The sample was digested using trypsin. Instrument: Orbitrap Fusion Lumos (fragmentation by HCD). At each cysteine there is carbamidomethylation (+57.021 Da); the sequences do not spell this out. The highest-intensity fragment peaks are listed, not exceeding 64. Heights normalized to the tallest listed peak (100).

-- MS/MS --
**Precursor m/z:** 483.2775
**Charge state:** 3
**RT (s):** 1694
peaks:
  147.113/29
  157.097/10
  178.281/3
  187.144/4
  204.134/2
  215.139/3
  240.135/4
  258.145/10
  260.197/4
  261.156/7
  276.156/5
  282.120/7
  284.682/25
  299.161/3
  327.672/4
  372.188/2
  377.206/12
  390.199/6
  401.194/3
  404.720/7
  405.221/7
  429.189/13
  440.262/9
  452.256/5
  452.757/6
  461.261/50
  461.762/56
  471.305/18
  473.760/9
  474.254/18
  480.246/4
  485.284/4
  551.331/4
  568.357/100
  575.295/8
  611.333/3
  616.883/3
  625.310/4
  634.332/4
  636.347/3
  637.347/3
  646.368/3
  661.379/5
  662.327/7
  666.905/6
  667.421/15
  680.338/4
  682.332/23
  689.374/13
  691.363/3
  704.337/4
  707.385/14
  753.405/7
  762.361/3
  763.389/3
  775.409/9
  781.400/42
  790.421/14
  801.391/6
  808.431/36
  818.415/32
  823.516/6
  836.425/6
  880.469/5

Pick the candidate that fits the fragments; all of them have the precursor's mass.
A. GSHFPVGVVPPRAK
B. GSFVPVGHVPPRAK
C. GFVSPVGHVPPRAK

A fits best. b and y ions matched to peaks: 12 for A, 7 for B and 7 for C.

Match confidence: 0.99
Fragment matches:
147.11	y1
282.12	b3
284.68	y5++
401.19	a4
429.19	b4
471.31	y4
551.33	y5-NH3
568.36	y5
625.31	b6
667.42	y6
682.33	b7
753.41	a8
763.39	b8-H2O
781.40	b8
823.52	y8
880.47	b9